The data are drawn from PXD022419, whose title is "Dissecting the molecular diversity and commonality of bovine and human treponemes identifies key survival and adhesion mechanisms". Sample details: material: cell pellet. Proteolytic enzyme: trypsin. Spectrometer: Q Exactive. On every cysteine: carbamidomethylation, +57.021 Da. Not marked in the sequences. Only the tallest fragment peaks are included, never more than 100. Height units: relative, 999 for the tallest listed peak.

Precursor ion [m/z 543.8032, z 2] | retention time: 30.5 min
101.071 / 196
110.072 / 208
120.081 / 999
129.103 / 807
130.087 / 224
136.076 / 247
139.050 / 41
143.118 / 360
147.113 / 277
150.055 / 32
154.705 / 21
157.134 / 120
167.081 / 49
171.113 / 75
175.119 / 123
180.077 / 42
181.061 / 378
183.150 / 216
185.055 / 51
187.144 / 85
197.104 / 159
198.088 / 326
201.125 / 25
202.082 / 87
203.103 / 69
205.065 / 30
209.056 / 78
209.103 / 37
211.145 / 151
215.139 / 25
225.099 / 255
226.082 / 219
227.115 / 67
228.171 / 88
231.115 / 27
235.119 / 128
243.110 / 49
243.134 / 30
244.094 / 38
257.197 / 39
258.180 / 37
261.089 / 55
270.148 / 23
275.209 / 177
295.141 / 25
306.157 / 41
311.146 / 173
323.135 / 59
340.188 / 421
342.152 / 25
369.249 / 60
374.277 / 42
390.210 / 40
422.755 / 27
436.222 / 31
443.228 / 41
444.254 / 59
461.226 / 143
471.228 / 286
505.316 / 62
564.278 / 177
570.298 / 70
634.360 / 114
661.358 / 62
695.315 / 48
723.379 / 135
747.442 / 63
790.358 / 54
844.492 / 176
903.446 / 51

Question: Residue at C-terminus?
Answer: The residue is lysine (K).

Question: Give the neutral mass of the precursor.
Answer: M = (m/z − 1.00728) × 2 = 1085.592 Da.

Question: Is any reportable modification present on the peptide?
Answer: Nope.

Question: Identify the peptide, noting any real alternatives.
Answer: QNPLEMVKK
Est. probability: 0.99

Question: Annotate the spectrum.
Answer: 101.071 (a1); 129.103 (y1-H2O); 130.087 (y1-NH3); 147.113 (y1); 225.099 (b2-H2O); 226.082 (b2-NH3); 243.110 (b2); 257.197 (y2-H2O); 258.180 (y2-NH3); 275.209 (y2); 323.135 (b3-NH3); 340.188 (internal PLE); 374.277 (y3); 422.755 (y7^2); 436.222 (b4-NH3); 471.228 (internal PLEM); 505.316 (y4); 564.278 (b5-H2O); 570.298 (internal PLEMV); 634.360 (y5); 695.315 (b6-H2O); 747.442 (y6); 844.492 (y7)